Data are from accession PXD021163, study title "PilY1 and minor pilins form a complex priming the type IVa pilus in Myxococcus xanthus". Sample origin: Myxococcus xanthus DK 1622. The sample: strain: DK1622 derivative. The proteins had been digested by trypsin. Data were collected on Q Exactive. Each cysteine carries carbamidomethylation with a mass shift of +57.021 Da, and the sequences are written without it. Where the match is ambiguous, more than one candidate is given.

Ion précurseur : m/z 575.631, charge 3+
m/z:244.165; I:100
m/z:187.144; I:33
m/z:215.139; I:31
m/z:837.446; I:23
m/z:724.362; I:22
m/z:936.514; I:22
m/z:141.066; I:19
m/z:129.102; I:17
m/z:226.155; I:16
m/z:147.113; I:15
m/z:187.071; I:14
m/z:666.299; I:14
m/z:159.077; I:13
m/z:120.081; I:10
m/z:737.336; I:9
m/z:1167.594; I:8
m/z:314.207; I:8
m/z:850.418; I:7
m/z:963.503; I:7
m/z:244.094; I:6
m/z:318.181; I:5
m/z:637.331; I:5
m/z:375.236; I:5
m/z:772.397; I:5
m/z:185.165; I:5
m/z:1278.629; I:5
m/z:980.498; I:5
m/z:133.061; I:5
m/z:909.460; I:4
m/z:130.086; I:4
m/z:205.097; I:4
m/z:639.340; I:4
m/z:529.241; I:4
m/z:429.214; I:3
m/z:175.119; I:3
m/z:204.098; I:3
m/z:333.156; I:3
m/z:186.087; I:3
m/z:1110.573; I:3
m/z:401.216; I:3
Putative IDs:
1. ADQGFLLAHWNLDPK, probability 0.90
Mods: none
Calculated monoisotopic mass: 1723.8682 Da
Intensity explained: 45%
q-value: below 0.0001
Protein: Proline--tRNA ligase (proS, Q1CXV1)
Protein's organism: Myxococcus xanthus
Peak identities: 120.081 = imm(F), 129.102 = y1-H2O, 130.086 = y1-NH3, 147.113 = y1, 159.077 = a2, 187.071 = b2, 226.155 = y2-H2O, 244.165 = y2, 318.181 = internal GFL, 333.156 = internal QGF, 529.241 = internal WNLD, 772.397 = y6, 909.460 = y7, 980.498 = y8
Another precursor seems to contribute: TLVLSFDLSR (2+, m/z 575.83): 175.119 = y1, 215.139 = b2, 314.207 = b3, 375.236 = y3, 637.331 = y5, 724.362 = y6, 837.446 = y7, 936.514 = y8